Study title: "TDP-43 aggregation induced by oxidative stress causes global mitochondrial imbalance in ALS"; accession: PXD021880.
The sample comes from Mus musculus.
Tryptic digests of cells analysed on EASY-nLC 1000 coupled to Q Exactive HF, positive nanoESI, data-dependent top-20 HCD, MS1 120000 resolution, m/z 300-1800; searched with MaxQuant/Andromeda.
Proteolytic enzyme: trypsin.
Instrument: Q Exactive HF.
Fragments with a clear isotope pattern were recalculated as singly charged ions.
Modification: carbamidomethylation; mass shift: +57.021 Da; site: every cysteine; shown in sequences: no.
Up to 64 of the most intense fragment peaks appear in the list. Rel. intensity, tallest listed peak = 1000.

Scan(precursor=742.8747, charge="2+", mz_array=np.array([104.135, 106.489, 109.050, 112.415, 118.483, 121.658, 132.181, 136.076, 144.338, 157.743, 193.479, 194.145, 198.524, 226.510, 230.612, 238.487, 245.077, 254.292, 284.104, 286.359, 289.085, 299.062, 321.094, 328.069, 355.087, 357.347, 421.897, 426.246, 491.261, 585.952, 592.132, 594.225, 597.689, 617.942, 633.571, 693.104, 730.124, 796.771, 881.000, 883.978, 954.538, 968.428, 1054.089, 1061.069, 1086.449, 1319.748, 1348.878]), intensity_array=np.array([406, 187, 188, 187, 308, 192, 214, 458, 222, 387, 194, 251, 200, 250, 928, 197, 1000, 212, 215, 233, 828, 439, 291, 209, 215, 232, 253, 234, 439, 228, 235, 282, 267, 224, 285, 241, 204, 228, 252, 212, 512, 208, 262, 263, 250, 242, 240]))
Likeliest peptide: [+42.0106]-MDELPNGNGAALLK, probability 0.60
Peak labels: b_2 (289.085), y_10 (954.538)